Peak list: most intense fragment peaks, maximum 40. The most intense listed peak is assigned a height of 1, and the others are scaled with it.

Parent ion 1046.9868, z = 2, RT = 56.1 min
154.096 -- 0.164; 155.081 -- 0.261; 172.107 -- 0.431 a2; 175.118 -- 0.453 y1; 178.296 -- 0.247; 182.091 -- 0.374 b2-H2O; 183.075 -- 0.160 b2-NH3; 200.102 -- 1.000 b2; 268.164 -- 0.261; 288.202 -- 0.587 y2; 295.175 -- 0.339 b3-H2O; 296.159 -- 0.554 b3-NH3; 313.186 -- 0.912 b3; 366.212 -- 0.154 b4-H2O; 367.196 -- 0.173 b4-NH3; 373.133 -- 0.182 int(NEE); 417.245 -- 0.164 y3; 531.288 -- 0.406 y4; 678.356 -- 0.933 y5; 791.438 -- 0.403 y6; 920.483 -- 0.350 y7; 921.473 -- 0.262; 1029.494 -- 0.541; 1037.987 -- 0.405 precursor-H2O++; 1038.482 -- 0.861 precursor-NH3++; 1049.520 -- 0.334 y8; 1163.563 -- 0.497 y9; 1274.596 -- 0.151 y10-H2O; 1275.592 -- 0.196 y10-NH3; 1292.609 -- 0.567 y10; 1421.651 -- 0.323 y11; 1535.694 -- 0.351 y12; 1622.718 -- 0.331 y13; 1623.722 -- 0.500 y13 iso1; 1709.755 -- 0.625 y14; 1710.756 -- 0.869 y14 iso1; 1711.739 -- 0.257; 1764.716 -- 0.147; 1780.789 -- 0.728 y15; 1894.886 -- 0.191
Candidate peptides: {"QAIASSNEENEEIFNEIR": "99%"}
Elemental formula: C87H137N25O35
Mass error: -5.7 ppm
Intensity explained: 86%
Bonds covered: 16 of 17
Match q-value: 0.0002
Taxon: Methanococcus maripaludis
Neutral mass: 2091.959 Da
Stretches of unproven order: Q1-A2

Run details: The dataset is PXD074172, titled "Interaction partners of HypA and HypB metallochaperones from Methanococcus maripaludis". The material is from Methanococcus maripaludis. Sample conditions: material: Strep-Tactin affinity-purified protein complexes. Protease for the digest: trypsin. Instrument: Orbitrap Fusion Lumos.